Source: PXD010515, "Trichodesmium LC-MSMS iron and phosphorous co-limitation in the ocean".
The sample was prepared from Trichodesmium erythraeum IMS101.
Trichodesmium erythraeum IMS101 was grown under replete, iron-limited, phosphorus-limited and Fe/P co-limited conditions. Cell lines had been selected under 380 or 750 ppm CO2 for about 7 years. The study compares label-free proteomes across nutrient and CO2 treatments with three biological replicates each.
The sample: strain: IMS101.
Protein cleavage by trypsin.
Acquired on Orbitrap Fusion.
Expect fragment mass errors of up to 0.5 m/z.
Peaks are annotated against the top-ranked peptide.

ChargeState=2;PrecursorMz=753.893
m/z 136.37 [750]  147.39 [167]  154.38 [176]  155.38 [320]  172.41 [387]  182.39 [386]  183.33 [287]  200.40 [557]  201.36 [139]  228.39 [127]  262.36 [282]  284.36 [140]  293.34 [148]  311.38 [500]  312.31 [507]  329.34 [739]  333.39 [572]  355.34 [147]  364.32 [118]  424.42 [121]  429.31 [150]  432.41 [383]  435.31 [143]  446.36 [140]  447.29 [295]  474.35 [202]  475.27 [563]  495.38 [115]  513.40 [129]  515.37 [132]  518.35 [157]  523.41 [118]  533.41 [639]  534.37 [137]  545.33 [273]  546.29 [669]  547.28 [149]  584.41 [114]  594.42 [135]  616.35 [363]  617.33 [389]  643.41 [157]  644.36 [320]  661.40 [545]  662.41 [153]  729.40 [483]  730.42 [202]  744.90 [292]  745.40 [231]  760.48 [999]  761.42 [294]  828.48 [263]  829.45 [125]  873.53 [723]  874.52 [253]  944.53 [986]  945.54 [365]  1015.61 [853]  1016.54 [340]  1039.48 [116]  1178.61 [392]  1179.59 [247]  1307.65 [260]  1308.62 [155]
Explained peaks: 136.37 (imm(Y)), 147.39 (y1), 172.41 (a2), 200.40 (b2), 262.36 (y2), 329.34 (b3), 333.39 (y3), 432.41 (y4), 474.35 (b4-H2O), 475.27 (b4-NH3), 515.37 (y5-H2O), 533.41 (y5), 534.37 (y5 M+1), 545.33 (b5-H2O), 546.29 (b5-NH3), 547.28 (b5-NH3 M+1), 616.35 (b6-H2O), 617.33 (b6-NH3), 643.41 (y6-H2O), 661.40 (y6), 662.41 (y6 M+1), 729.40 (b7-H2O), 744.90 (precursor-H2O^2), 760.48 (y7), 761.42 (y7 M+1), 828.48 (b8-H2O), 873.53 (y8), 874.52 (y8 M+1), 944.53 (y9), 945.54 (y9 M+1), 1015.61 (y10), 1016.54 (y10 M+1), 1178.61 (y11), 1179.59 (y11 M+1), 1307.65 (y12), 1308.62 (y12 M+1)
First choice: QAEYAALVQTVADK (prob. 99%)
Chemical formula: C66H107N17O23; Calculated mass: 1505.7726 Da; Share of listed intensity explained: 73%; Bonds covered: 12 of 13; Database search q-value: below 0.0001; Protein match: Uncharacterized protein (Tery_0600, Q118N0)